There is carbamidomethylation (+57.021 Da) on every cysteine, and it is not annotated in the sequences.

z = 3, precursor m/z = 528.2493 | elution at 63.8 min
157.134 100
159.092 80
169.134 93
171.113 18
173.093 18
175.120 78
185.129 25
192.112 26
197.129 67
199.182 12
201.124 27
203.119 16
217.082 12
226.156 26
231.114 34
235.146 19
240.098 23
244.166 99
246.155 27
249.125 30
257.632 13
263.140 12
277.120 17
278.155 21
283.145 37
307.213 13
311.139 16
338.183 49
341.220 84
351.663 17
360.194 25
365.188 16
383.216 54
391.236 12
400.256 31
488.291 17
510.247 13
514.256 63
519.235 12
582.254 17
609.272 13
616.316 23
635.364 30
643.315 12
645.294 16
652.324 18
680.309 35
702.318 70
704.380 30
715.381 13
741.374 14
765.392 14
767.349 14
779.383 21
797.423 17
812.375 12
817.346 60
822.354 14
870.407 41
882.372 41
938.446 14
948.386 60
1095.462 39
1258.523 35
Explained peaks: y1 at 175.120, y6 at 702.318, y4 at 514.256, y8 at 948.386, y7 at 817.346, y3 at 383.216, y9 at 1095.462, y10 at 1258.523, y2 at 246.155, b2 at 226.156, y3^2 at 192.112, internal PVY at 360.194, b4 at 488.291, y6^2 at 351.663, y5 at 645.294, b8 at 938.446, b3-H2O at 307.213, y4^2 at 257.632
Ranked matches:
* KPVYFMDGMMHAR (0.99)
Modifications: none | Elemental formula: C70H107N19O17S3 | Matched intensity: 32% | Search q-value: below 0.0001 | Residues the ladder does not order: K1-P2

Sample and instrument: The sample under study is from Bombyx mori. The sample: material: whole animal; time: pupa, day 3 post-pupation; stage: pupa. Peptides were generated by digestion with trypsin. Mass spectrometer Orbitrap Exploris 480, fragmentation HCD.